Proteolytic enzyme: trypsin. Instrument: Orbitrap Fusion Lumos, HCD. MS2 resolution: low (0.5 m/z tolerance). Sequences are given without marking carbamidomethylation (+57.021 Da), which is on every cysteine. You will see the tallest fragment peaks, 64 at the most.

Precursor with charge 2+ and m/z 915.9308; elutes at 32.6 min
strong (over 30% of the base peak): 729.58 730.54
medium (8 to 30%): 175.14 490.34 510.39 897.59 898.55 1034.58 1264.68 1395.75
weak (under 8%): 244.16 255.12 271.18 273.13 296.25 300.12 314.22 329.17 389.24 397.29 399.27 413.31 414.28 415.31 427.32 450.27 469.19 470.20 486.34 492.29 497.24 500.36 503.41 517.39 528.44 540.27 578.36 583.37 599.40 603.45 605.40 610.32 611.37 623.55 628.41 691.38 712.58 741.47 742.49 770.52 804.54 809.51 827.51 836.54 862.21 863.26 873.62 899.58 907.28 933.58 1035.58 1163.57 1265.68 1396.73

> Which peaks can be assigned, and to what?
175.14: y1, 244.16: y2-18, 255.12: b3-18, 273.13: b3, 450.27: y4, 578.36: y5, 691.38: y6, 804.54: y7, 898.55: b8, 899.58: b8 isotope, 933.58: y8, 1034.58: y9, 1035.58: y9 isotope, 1163.57: y10, 1264.68: y11, 1265.68: y11 isotope, 1395.75: y12, 1396.73: y12 isotope

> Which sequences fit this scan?
GNTYMTETELIQTSSR (almost certain, 99%)

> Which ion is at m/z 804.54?
mz=804.54; ion=y7; description=the last 7 residues (LIQTSSR), charge 1+